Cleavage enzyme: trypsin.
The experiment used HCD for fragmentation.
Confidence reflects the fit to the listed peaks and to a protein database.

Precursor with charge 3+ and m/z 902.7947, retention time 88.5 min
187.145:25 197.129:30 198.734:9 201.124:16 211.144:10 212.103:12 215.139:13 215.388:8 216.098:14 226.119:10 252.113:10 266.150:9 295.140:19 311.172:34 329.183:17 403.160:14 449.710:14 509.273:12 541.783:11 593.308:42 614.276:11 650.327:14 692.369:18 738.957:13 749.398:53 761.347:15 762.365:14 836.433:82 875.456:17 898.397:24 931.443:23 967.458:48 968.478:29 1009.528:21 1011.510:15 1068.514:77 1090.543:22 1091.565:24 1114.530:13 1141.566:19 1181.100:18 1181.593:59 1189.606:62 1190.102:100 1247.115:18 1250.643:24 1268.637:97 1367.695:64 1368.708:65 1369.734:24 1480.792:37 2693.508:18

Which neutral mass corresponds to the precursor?
The m/z less the proton mass (1.00728), all multiplied by 3, is 2705.362 Da.

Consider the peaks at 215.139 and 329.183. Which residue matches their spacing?
Spacing 114.044 -> asparagine (N), residue mass 114.043.

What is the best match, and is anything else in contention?
LTNPTYGDLNHLVSLTMSGVTTCLR, probability 99%

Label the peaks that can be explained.
| m/z | ion |
|---|---|
| 187.145 | a2 |
| 197.129 | b2-H2O |
| 201.124 | SL internal |
| 212.103 | NP internal |
| 215.139 | b2 |
| 216.098 | TN internal |
| 311.172 | b3-H2O |
| 329.183 | b3 |
| 509.273 | b5-H2O |
| 593.308 | y5 |
| 692.369 | y6 |
| 749.398 | y7 |
| 836.433 | y8 |
| 967.458 | y9 |
| 1068.514 | y10 |
| 1090.543 | y20++ |
| 1181.100 | y22-NH3++ |
| 1181.593 | y11 |
| 1189.606 | y22++ |
| 1190.102 | y22++ isotope |
| 1250.643 | y12-H2O |
| 1268.637 | y12 |
| 1367.695 | y13 |
| 1368.708 | y13 isotope |
| 1480.792 | y14 |